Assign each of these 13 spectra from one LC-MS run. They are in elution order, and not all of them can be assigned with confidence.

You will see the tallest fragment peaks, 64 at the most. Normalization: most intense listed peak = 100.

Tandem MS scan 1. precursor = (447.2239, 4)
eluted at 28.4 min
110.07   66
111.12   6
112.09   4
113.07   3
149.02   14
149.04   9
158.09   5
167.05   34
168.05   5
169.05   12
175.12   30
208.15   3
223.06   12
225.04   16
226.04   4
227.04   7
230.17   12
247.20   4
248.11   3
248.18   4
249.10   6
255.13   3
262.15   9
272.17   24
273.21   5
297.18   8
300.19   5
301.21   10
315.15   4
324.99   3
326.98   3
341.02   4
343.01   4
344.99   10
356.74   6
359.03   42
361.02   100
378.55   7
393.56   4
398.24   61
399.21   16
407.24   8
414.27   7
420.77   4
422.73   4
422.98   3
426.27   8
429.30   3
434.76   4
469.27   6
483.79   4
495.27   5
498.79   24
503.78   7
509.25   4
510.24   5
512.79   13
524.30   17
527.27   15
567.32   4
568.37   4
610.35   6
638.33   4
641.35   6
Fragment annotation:
110.07 imm H
112.09 imm R-NH3
158.09 y(1)-NH3
175.12 y(1)
230.17 intact tag
255.13 y(4)-H2O²⁺
262.15 y(2)
399.21 y(3)
422.73 prec-H3PO4⁴⁺
422.98 prec-H3PO4⁴⁺ 13C
426.27 b(2)-NH3
434.76 b(7)²⁺
469.27 b(8)-H3PO4²⁺
509.25 y(4)-H2O
510.24 y(4)-NH3
512.79 b(9)-H3PO4²⁺
527.27 y(4)
610.35 b(4)-NH3
Best hit: (tmt)-RGPSLGAS(ph)SHQHSR (prob. 0.80); (tmt)-RGPSLGASS(ph)HQHSR (prob. 0.15)
Same sequence; the site is what is uncertain.
Organism: Homo sapiens | Neutral mass: 1784.866 Da

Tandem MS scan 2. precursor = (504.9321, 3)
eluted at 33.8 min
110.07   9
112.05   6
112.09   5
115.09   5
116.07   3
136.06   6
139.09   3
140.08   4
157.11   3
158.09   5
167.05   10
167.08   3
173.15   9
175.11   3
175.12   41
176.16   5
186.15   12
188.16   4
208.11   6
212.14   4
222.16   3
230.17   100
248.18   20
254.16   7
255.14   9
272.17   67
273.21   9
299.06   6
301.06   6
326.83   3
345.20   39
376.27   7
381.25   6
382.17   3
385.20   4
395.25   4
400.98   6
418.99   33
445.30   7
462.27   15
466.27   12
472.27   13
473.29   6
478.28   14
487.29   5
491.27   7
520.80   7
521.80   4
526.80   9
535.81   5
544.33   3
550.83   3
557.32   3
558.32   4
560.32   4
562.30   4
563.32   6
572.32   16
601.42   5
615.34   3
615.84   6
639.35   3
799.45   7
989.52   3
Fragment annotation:
112.09 imm R-NH3
157.11 y(1)-H2O
158.09 y(1)-NH3
175.12 y(1)
230.17 intact tag
254.16 y(2)-H2O
255.14 y(2)-NH3
272.17 y(2)
345.20 b(1)
395.25 b(3)²⁺
472.27 prec-H3PO4³⁺
487.29 b(5)²⁺
521.80 b(6)-H2O²⁺
535.81 y(8)-H3PO4²⁺
572.32 b(7)-H3PO4²⁺
Best hit: (tmt)-DSK(tmt)PSST(ph)PR (prob. 0.60); (tmt)-DSK(tmt)PSS(ph)TPR (prob. 0.25); (tmt)-DSK(tmt)PS(ph)STPR (prob. 0.15)
Same sequence; the site is what is uncertain.
Organism: Homo sapiens | Neutral mass: 1511.774 Da

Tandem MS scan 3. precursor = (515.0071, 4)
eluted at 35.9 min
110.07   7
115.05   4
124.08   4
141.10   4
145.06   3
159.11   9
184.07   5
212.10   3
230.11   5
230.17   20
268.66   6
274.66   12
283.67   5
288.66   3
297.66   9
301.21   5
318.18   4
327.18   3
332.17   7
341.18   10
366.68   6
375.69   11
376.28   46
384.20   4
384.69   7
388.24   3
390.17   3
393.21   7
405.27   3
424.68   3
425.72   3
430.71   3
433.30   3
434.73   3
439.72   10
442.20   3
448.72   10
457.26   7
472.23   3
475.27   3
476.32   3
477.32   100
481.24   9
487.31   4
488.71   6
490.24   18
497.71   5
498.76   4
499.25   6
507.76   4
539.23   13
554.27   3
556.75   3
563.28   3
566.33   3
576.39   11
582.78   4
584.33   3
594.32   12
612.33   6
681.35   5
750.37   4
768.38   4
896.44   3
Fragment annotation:
110.07 imm H
115.05 internal-GG
145.06 internal-GS
212.10 internal-QT-H2O
230.11 internal-QT
230.17 intact tag
297.66 b(4)-H2O²⁺
301.21 b(1)
341.18 b(5)-H3PO4²⁺
376.28 y(1)
384.69 b(6)-H3PO4²⁺
388.24 b(2)
390.17 b(5)²⁺
424.68 b(6)-H2O²⁺
448.72 b(7)-H3PO4²⁺
457.26 b(3)-H2O
475.27 b(3)
477.32 y(2)
488.71 b(7)-H2O²⁺
497.71 b(7)²⁺
499.25 b(8)-H3PO4²⁺
539.23 b(8)-H2O²⁺
563.28 b(9)-H3PO4²⁺
576.39 y(3)
584.33 a(4)
594.32 b(4)-H2O
612.33 b(4)
681.35 b(5)-H3PO4
768.38 b(6)-H3PO4
896.44 b(7)-H3PO4
Best hit: (tmt)-ASSHS(ph)SQTQGGGSVTK(tmt) (prob. 0.75); (tmt)-ASS(ph)HSSQTQGGGSVTK(tmt) (prob. 0.20)
Same sequence; the site is what is uncertain.
Organism: Homo sapiens | Neutral mass: 2055.999 Da

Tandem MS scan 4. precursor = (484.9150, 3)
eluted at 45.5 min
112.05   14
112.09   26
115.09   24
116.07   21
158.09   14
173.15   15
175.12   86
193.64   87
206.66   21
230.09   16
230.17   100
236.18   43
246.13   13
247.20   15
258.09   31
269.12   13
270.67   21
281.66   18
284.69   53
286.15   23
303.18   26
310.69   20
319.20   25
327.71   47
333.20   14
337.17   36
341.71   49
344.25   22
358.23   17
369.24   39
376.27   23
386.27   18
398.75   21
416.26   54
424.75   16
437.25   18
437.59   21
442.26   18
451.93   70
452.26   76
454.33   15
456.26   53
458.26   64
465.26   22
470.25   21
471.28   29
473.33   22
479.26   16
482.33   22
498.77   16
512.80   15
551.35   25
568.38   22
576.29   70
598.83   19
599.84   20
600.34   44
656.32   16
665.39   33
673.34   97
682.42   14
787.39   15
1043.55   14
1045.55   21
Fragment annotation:
112.09 imm R-NH3
158.09 y(1)-NH3
175.12 y(1)
193.64 b(1)²⁺
230.09 internal-PC(cam)-CO
230.17 intact tag
258.09 internal-PC(cam)
284.69 b(3)-H3PO4²⁺
286.15 y(2)-NH3
303.18 y(2)
337.17 y(5)²⁺
341.71 b(4)-H3PO4²⁺
386.27 b(1)
416.26 y(3)
452.26 prec-H3PO4³⁺
470.25 b(6)-H3PO4²⁺
482.33 b(2)-NH3
568.38 b(3)-H3PO4
576.29 y(4)
656.32 y(5)-NH3
673.34 y(5)
682.42 b(4)-H3PO4
787.39 y(6)
Best hit: (tmt)-RLS(ph)NPC(cam)IQR (prob. 0.99)
Formula: C54[13C]4H103N19[15N]O19PS | Bond coverage: 7 of 8 | Organism: Homo sapiens | Neutral mass: 1451.723 Da

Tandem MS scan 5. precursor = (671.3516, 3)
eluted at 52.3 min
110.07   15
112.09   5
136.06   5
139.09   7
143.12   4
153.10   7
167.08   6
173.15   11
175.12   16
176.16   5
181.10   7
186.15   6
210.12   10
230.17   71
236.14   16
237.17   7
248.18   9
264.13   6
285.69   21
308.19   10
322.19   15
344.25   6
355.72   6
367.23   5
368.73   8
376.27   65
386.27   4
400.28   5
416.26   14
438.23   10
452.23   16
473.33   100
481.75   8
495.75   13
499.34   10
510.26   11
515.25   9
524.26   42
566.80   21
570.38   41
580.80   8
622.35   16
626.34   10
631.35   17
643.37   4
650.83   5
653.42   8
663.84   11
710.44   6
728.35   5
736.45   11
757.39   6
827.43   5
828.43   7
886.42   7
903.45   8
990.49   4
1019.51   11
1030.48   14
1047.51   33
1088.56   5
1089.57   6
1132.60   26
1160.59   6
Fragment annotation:
112.09 imm R-NH3
230.17 intact tag
237.17 y(2)²⁺
285.69 y(3)²⁺
322.19 b(3)²⁺
376.27 y(1)
386.27 b(1)
452.23 b(5)²⁺
473.33 y(2)
495.75 b(6)²⁺
515.25 b(7)-H2O²⁺
524.26 b(7)²⁺
570.38 y(3)
580.80 b(8)²⁺
626.34 b(3)-NH3
643.37 b(3)
653.42 y(4)-H3PO4
757.39 b(4)-NH3
886.42 b(5)-NH3
903.45 b(5)
990.49 b(6)
1019.51 a(7)
1030.48 b(7)-NH3
1047.51 b(7)
1132.60 a(8)
1160.59 b(8)
Best hit: (tmt)-RQEMESGITT(ph)PPK(tmt) (prob. 0.85); (tmt)-RQEMESGIT(ph)TPPK(tmt) (prob. 0.05)
Same sequence; the site is what is uncertain.
Formula: C77[13C]8H145N20[15N]2O29PS | Bond coverage: 9 of 12 | Organism: Homo sapiens | Neutral mass: 2011.033 Da

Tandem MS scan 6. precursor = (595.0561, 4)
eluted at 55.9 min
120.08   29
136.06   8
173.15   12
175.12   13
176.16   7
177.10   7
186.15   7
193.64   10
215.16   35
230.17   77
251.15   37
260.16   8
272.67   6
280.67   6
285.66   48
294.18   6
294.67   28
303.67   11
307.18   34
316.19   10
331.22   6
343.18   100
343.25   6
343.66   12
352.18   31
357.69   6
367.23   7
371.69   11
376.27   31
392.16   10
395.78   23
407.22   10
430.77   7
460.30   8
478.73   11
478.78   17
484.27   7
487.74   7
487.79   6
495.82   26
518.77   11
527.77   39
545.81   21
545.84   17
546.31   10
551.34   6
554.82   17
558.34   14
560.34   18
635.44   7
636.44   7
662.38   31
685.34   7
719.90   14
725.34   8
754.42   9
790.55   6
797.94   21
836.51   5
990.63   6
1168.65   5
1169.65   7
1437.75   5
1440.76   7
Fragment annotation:
120.08 imm F
193.64 b(1)²⁺
230.17 intact tag
251.15 b(2)²⁺
285.66 b(3)-H3PO4²⁺
343.18 b(4)-H3PO4²⁺
371.69 b(5)-H3PO4²⁺
376.27 y(1)
392.16 b(4)²⁺
395.78 y(3)²⁺
460.30 y(4)²⁺
478.73 b(7)-H3PO4²⁺
484.27 b(2)-NH3
495.82 y(5)²⁺
551.34 y(6)-H2O²⁺
560.34 y(6)²⁺
662.38 y(8)²⁺
685.34 b(4)-H3PO4
719.90 y(9)²⁺
790.55 y(3)
797.94 y(11)²⁺
990.63 y(5)
Best hit: (tmt)-RDS(ph)DGVDGFEAEGK(tmt)K(tmt) (prob. 0.99)
Formula: C90[13C]12H165N23[15N]3O36P | Bond coverage: 10 of 14 | Organism: Homo sapiens | Neutral mass: 2376.195 Da

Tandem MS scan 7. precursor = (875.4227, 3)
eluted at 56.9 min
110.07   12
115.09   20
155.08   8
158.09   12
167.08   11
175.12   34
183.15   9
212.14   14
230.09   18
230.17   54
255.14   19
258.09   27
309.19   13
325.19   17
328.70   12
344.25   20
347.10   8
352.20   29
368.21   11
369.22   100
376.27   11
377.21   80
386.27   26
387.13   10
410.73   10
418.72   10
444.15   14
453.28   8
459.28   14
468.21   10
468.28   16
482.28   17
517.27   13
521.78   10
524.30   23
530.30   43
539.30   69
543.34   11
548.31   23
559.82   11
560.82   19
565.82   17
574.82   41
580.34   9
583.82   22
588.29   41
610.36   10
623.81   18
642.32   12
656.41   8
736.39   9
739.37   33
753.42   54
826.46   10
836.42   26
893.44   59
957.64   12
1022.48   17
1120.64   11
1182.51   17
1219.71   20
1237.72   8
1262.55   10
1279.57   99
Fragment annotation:
155.08 internal-PG
158.09 y(1)-NH3
175.12 y(1)
230.09 internal-PC(cam)-CO
230.17 intact tag
255.14 y(2)-NH3
258.09 internal-PC(cam)
325.19 internal-PLN
347.10 internal-C(cam)EG
352.20 y(3)-NH3
369.22 y(3)
377.21 b(6)-H3PO4²⁺
386.27 b(1)
387.13 internal-PC(cam)E
418.72 y(8)²⁺
444.15 internal-PC(cam)EG
468.21 internal-PPGSE
482.28 b(8)-H3PO4²⁺
539.30 b(9)-H3PO4²⁺
574.82 b(10)-H3PO4²⁺
580.34 b(4)-NH3
588.29 b(9)²⁺
623.81 b(10)²⁺
642.32 y(6)
739.37 y(7)
753.42 b(6)-H3PO4
836.42 y(8)
893.44 y(9)
1022.48 y(10)
1182.51 y(11)
1262.55 y(12)-NH3
1279.57 y(12)
Best hit: (tmt)-RPGGSS(ph)PLNAVPC(cam)EGPPGSEPPR (prob. 0.85); (tmt)-RPGGS(ph)SPLNAVPC(cam)EGPPGSEPPR (prob. 0.10)
Same sequence; the site is what is uncertain.
Formula: C105[13C]4H176N32[15N]O38PS | Bond coverage: 12 of 22 | Organism: Homo sapiens | Neutral mass: 2623.246 Da

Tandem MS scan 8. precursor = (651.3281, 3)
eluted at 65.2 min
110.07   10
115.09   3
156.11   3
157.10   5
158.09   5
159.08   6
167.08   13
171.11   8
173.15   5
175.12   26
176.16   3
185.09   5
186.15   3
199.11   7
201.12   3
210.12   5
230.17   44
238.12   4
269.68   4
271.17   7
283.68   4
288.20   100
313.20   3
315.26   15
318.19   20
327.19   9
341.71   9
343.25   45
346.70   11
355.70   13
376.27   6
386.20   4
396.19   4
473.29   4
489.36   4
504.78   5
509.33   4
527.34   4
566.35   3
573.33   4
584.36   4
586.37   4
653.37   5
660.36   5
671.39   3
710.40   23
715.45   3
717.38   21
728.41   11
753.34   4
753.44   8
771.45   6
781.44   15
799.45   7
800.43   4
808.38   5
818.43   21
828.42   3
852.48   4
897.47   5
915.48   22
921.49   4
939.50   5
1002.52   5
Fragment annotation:
157.10 internal-PS-CO
158.09 y(1)-NH3
159.08 internal-AS
167.08 internal-PS-H2O
171.11 internal-AV
175.12 y(1)
185.09 internal-PS
199.11 internal-PT
230.17 intact tag
271.17 y(2)-NH3
288.20 y(2)
315.26 a(1)
343.25 b(1)
386.20 y(3)-NH3
509.33 b(3)-H2O
527.34 b(3)
566.35 b(4)-H2O
573.33 y(5)
584.36 b(4)
653.37 b(5)-H3PO4
660.36 y(6)
710.40 b(6)-H3PO4
717.38 y(7)
781.44 b(7)-H3PO4
800.43 y(8)-H2O
808.38 b(6)
818.43 y(8)
852.48 b(8)-H3PO4
897.47 y(9)-H2O
915.48 y(9)
939.50 b(9)-H3PO4
1002.52 y(10)
Best hit: (tmt)-LPSGS(ph)GAASPTGSAVDIR (prob. 0.80); (tmt)-LPSGSGAAS(ph)PTGSAVDIR (prob. 0.15); (tmt)-LPS(ph)GSGAASPTGSAVDIR (prob. 0.05)
Same sequence; the site is what is uncertain.
Organism: Homo sapiens | Neutral mass: 1950.962 Da

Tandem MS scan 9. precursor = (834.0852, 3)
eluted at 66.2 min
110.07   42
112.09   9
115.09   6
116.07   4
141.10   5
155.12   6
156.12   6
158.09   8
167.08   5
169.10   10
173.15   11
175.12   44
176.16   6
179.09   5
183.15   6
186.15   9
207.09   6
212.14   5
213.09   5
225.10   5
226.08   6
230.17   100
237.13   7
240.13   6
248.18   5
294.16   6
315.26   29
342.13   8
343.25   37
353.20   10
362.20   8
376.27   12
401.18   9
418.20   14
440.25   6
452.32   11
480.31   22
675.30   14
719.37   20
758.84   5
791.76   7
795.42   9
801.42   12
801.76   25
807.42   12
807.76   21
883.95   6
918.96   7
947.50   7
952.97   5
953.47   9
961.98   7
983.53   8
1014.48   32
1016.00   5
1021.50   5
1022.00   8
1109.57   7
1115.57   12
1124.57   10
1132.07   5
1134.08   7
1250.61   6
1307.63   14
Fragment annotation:
110.07 imm H
112.09 imm R-NH3
158.09 y(1)-NH3
175.12 y(1)
207.09 internal-HS-H2O
225.10 internal-HS
230.17 intact tag
315.26 a(1)
343.25 b(1)
362.20 b(5)-H3PO4²⁺
401.18 y(3)-NH3
418.20 y(3)
452.32 a(2)
480.31 b(2)
675.30 y(5)
719.37 y(12)²⁺
801.42 prec-H3PO4³⁺
801.76 prec-H3PO4³⁺ 13C
883.95 y(15)²⁺
961.98 y(17)-H3PO4²⁺
1014.48 y(8)
1250.61 y(10)-NH3
1307.63 y(11)-NH3
Best hit: (tmt)-LHSS(ph)SLELGPRPLEQENER (prob. 0.55); (tmt)-LHS(ph)SSLELGPRPLEQENER (prob. 0.35); (tmt)-LHSSS(ph)LELGPRPLEQENER (prob. 0.05)
Same sequence; the site is what is uncertain.
Organism: Homo sapiens | Neutral mass: 2499.234 Da

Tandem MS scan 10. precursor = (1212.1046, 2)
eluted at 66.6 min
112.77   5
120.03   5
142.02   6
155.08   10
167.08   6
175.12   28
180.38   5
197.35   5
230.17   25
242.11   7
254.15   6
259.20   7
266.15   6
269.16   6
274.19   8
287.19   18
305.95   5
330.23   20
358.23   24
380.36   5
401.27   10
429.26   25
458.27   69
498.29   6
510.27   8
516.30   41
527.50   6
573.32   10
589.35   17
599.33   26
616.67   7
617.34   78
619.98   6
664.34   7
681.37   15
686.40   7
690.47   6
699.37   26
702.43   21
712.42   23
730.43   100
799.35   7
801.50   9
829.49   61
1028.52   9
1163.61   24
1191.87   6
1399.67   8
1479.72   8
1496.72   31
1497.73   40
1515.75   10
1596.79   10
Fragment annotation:
155.08 internal-PG
175.12 y(1)
230.17 intact tag
242.11 internal-SPG
254.15 internal-VPG
259.20 a(1)
274.19 y(2)
287.19 b(1)
330.23 a(2)
358.23 b(2)
401.27 a(3)
429.26 b(3)
458.27 y(4)
498.29 b(4)-H2O
516.30 b(4)
589.35 a(5)
599.33 b(5)-H2O
617.34 b(5)
681.37 y(7)-H2O
699.37 y(7)
702.43 a(6)
712.42 b(6)-H2O
730.43 b(6)
801.50 a(7)
829.49 b(7)
1399.67 y(15)-H3PO4
1479.72 b(13)
1496.72 y(16)-H3PO4
1497.73 y(16)-H3PO4 13C
Best hit: (tmt)-GAASTLVPGVS(ph)ETSASPGSPSVR (prob. 0.40); (tmt)-GAASTLVPGVSETSAS(ph)PGSPSVR (prob. 0.35); (tmt)-GAASTLVPGVSETSASPGS(ph)PSVR (prob. 0.10); (tmt)-GAASTLVPGVSET(ph)SASPGSPSVR (prob. 0.10)
Same sequence; the site is what is uncertain.
Organism: Homo sapiens | Neutral mass: 2422.195 Da

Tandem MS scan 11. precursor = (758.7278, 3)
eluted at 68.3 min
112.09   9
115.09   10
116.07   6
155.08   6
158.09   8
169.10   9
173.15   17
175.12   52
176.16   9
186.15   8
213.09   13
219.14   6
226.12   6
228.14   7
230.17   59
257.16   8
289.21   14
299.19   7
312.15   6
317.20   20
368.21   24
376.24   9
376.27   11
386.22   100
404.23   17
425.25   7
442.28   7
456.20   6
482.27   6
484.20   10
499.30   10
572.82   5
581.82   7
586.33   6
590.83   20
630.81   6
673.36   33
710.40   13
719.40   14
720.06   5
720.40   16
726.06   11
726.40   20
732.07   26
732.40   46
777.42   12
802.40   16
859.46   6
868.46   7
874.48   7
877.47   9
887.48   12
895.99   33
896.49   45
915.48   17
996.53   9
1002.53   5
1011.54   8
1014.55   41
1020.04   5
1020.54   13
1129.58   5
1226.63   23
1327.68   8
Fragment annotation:
112.09 imm R-NH3
155.08 internal-GP
158.09 y(1)-NH3
169.10 internal-PA
175.12 y(1)
213.09 internal-PD
226.12 internal-GPA
230.17 intact tag
257.16 y(2)-NH3
289.21 a(1)
312.15 internal-PDV
317.20 b(1)
386.22 b(2)-H3PO4
425.25 y(4)-NH3
442.28 y(4)
456.20 a(2)
482.27 y(5)-NH3
484.20 b(2)
499.30 y(5)
581.82 b(9)-H3PO4²⁺
586.33 y(6)
630.81 b(9)²⁺
673.36 y(7)
726.06 prec-H3PO4³⁺
726.40 prec-H3PO4³⁺ 13C
802.40 y(8)
887.48 y(17)-NH3²⁺
895.99 y(17)²⁺
896.49 y(17)²⁺ 13C
915.48 y(9)
996.53 y(10)-H2O
1014.55 y(10)
1129.58 y(11)
1226.63 y(12)
1327.68 y(13)
Best hit: (tmt)-SS(ph)PPLRTPDVLESSGPAVR (prob. 0.95)
Formula: C92[13C]4H162N26[15N]O34P | Bond coverage: 13 of 18 | Organism: Homo sapiens | Neutral mass: 2273.162 Da

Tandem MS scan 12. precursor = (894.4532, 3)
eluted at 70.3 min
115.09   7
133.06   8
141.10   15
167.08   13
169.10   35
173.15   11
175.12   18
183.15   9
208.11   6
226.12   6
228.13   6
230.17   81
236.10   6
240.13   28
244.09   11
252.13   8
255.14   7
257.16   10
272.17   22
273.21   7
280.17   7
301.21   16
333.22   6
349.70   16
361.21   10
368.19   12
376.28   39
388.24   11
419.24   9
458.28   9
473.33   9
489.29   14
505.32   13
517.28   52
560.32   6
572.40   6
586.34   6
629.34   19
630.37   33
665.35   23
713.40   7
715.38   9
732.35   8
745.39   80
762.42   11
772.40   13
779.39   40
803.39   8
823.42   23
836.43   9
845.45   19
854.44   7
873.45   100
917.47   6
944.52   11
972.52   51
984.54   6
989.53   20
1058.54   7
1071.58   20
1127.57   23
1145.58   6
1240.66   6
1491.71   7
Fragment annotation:
141.10 internal-PA-CO
169.10 internal-PA
228.13 internal-QV
230.17 intact tag
240.13 internal-PAA
244.09 internal-DQ
273.21 a(1)
301.21 b(1)
368.19 internal-PAAQ
376.28 y(1)
388.24 b(2)
489.29 a(3)
505.32 y(2)
517.28 b(3)
630.37 b(4)
665.35 y(3)
745.39 b(5)
779.39 y(4)
845.45 a(6)
873.45 b(6)
944.52 a(7)
972.52 b(7)
989.53 y(6)
1058.54 y(7)-H3PO4
1071.58 b(8)
1145.58 y(8)-H3PO4
Best hit: (tmt)-ASEIDQVVPAAQSS(ph)PINC(cam)EK(tmt) (prob. 0.75); (tmt)-ASEIDQVVPAAQS(ph)SPINC(cam)EK(tmt) (prob. 0.10)
Same sequence; the site is what is uncertain.
Organism: Homo sapiens | Neutral mass: 2680.338 Da

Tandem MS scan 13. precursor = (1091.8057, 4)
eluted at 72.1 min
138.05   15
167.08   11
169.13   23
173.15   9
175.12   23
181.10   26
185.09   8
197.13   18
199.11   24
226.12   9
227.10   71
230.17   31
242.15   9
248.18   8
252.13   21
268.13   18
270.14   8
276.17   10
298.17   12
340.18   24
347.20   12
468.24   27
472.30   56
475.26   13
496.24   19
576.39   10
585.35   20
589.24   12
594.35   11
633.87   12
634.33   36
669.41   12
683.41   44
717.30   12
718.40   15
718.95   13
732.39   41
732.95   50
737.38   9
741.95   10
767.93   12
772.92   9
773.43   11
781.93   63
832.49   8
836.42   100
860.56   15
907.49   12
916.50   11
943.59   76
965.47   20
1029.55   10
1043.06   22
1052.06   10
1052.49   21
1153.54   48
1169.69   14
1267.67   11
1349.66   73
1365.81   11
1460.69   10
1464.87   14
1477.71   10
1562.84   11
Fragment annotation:
167.08 internal-PS-H2O
169.13 internal-PV-CO
175.12 y(1)
181.10 internal-PT-H2O
185.09 internal-PS
197.13 internal-PV
199.11 internal-PT
226.12 internal-QP
227.10 internal-PE
230.17 intact tag
242.15 internal-LQ
252.13 internal-PTA-H2O
270.14 internal-PTA
276.17 y(2)
298.17 internal-VPT
340.18 internal-PEL
347.20 y(3)
468.24 internal-PELQ
472.30 b(5)-H3PO4²⁺
475.26 y(4)
496.24 internal-PTAPE
585.35 b(7)-H3PO4²⁺
589.24 internal-PSTSTD
633.87 b(8)-H3PO4²⁺
634.33 b(7)²⁺
683.41 b(9)-H3PO4²⁺
732.39 b(9)²⁺
732.95 b(10)-H3PO4²⁺
772.92 b(10)-H2O²⁺
773.43 b(10)-NH3²⁺
781.93 b(10)²⁺
836.42 y(7)
860.56 b(4)
907.49 b(13)-H2O²⁺
916.50 b(13)²⁺
943.59 b(5)-H3PO4
965.47 y(8)
1029.55 b(15)²⁺
1052.49 y(9)
1153.54 y(10)
1169.69 b(7)-H3PO4
1267.67 b(7)
1349.66 y(12)
1365.81 b(9)-H3PO4
1460.69 y(13)-NH3
1464.87 b(10)-H3PO4
1477.71 y(13)
1562.84 b(10)
Best hit: (tmt)-SSVK(tmt)T(ph)PEPVVPTAPELQPSTSTDQPVTSEPTYQATR (prob. 0.95)
Formula: C181[13C]8H306N45[15N]2O68P | Bond coverage: 16 of 35 | Organism: Homo sapiens | Neutral mass: 4363.194 Da

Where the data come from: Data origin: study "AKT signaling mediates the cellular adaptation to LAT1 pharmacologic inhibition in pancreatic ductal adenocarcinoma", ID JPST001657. Source organism: Homo sapiens. Cell lysates digested, labelled with tandem mass tags, phosphopeptides enriched by immobilized metal affinity chromatography (stepwise elution fractions); LC-MS/MS on a Q Exactive with MS2-based TMT quantitation. Protein cleavage by trypsin. Mass spectrometer used: Q Exactive.